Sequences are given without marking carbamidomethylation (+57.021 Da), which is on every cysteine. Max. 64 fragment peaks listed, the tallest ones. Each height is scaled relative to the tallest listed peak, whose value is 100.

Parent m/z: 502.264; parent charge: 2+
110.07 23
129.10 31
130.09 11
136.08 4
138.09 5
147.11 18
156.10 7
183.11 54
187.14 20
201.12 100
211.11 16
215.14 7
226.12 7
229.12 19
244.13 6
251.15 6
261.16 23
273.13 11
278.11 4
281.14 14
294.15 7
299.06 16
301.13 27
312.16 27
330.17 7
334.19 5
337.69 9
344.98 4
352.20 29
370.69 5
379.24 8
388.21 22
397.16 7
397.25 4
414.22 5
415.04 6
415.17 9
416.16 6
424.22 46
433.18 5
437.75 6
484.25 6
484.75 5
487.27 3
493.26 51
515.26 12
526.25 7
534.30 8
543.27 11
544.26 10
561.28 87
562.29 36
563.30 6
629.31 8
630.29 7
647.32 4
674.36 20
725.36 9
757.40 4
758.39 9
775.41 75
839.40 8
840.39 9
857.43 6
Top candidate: EVTIHYNK
Estimated probability: 99%
Modified residues: none
Molecular formula: C45H70N12O14
Calculated monoisotopic mass: 1002.5134 Da
Intensity explained: 77%
Cleavages seen: 7 of 7
From protein: PRKCA-binding protein (PICK1, Q9NRD5)
Species: Homo sapiens
Annotation: y1 = 147.11; y2 = 261.16; y3 = 424.22; y4 = 561.28; y4^2 = 281.14; y5 = 674.36; y5^2 = 337.69; y6 = 775.41; y6^2 = 388.21; y7^2 = 437.75; b2 = 229.12; b3 = 330.17; y1-H2O = 129.10; y1-NH3 = 130.09; y2-NH3 = 244.13; y4-H2O = 543.27; y4-NH3 = 544.26; y6-H2O = 757.40; y6-NH3 = 758.39; b2-H2O = 211.11; b3-H2O = 312.16; b6-H2O = 725.36; b7-H2O = 839.40; b7-NH3 = 840.39; a2 = 201.12; precursor-H2O^2 = 493.26; internal TI-CO = 187.14; internal TI = 215.14; internal IH = 251.15; internal HY-CO = 273.13; internal YN = 278.11; internal HY = 301.13; internal TIH-H2O = 334.19; internal TIH = 352.20; internal IHY = 414.22; internal HYN = 415.17; internal TIHY = 515.26; imm. H = 110.07; imm. Y = 136.08

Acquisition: Sample origin: Homo sapiens. Frag. method: HCD.